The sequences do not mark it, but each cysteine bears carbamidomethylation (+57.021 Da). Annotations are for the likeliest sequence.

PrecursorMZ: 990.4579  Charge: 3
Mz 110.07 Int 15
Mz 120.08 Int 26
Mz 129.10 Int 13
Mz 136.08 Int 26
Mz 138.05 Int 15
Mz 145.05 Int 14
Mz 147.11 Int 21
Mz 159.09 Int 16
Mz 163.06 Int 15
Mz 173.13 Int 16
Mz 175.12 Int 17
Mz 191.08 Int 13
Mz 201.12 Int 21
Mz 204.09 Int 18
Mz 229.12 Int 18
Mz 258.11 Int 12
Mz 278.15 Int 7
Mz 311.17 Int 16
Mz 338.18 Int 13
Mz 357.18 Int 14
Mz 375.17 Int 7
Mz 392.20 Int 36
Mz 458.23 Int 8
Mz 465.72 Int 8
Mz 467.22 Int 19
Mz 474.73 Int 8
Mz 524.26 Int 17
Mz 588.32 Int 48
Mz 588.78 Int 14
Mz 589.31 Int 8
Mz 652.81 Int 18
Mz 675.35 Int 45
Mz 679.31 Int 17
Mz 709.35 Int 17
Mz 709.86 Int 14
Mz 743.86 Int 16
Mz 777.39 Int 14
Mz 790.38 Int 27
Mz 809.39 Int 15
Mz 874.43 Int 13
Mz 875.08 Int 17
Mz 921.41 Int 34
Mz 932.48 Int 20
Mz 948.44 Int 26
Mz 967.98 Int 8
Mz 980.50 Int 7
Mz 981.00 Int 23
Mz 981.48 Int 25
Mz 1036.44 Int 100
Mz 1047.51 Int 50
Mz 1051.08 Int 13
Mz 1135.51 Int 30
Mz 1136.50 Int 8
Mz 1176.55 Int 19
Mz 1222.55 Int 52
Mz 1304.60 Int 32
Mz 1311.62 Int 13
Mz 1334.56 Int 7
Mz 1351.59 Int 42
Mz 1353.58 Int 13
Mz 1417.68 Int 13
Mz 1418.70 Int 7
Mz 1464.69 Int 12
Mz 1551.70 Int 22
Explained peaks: {"110.07": "imm. H", "129.10": "y1-H2O", "147.11": "y1", "173.13": "a2", "201.12": "b2", "229.12": "int(VE)", "258.11": "int(EQ)", "278.15": "y2", "311.17": "int(PVN)", "338.18": "b3", "357.18": "int(VEQ)", "375.17": "y3-NH3", "392.20": "y3", "465.72": "b9-H2O++", "467.22": "b4", "474.73": "b9++", "524.26": "b10++", "588.32": "y5", "588.78": "b11++", "652.81": "b12++", "675.35": "y6", "679.31": "b6", "709.35": "b13++", "743.86": "b14-H2O++", "790.38": "y7", "921.41": "y8", "948.44": "b9", "1036.44": "y9", "1047.51": "b10", "1135.51": "y10", "1176.55": "b11", "1222.55": "y11", "1304.60": "b12", "1334.56": "y12-NH3", "1351.59": "y12", "1417.68": "b13", "1464.69": "y13", "1551.70": "y14"}
Call: SIHEPDPTAVEQISLESVDMDSPVNMK selected as M+1 - 0.90
Monoisotopic mass: 2967.3842 Da
Share of listed intensity explained: 70%
Bonds covered: 21 of 26
Organism: Homo sapiens
Measured neutral mass: 2968.352 Da (M+1 peak)
Stretches of unproven order: S1-I2, P5-D6, P7-A9, P23-V24

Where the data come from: Species of origin: Homo sapiens. Peptides were generated by digestion with trypsin. Fragmented using HCD.